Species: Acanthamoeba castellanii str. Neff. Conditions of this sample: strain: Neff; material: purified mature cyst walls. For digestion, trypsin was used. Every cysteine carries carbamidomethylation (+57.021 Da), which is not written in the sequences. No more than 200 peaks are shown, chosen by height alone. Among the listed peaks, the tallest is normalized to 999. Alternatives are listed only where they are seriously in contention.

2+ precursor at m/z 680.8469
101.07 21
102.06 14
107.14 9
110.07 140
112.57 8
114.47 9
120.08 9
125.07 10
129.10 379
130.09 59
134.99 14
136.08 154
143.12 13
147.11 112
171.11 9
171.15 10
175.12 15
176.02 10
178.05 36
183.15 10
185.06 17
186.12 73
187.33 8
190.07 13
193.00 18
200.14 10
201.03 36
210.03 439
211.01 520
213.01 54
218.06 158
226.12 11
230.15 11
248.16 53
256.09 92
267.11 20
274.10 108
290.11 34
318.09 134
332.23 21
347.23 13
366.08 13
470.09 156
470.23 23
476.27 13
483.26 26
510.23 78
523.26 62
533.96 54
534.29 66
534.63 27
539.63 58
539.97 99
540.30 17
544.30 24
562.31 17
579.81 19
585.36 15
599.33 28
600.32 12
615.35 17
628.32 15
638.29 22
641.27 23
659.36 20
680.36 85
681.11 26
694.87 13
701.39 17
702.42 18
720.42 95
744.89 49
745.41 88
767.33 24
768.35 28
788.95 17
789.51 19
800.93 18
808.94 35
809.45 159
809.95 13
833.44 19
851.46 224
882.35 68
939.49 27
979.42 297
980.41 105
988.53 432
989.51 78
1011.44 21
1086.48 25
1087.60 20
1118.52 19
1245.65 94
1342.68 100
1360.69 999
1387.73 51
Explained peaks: 110.07 H immonium, 129.10 y1-H2O, 130.09 y1-NH3, 147.11 y1, 185.06 b2-H2O, 256.09 b3-H2O, 274.10 b3, 332.23 y3, 510.23 b5, 544.30 y10 2+, 579.81 y11 2+, 641.27 b6, 702.42 y7-H2O, 720.42 y7, 833.44 y8-H2O, 851.46 y8, 988.53 y9, 1011.44 b10-H2O, 1086.48 b11, 1087.60 y10, 1245.65 y12, 1360.69 p
Candidates:
1. DSAVHMTSSLGKK (almost certain, 99%)
Elemental formula: C56H97N17O20S | Error: -1.8 ppm | Explained intensity: 43% | Cleavages seen: 9 of 12 | Protein: Uncharacterized protein (ACA1_142840, L8HBI7) | Residues: 243-255 | Taxon: Acanthamoeba castellanii | Measured neutral mass: 1359.679 Da | Order taken from the database: T7-L10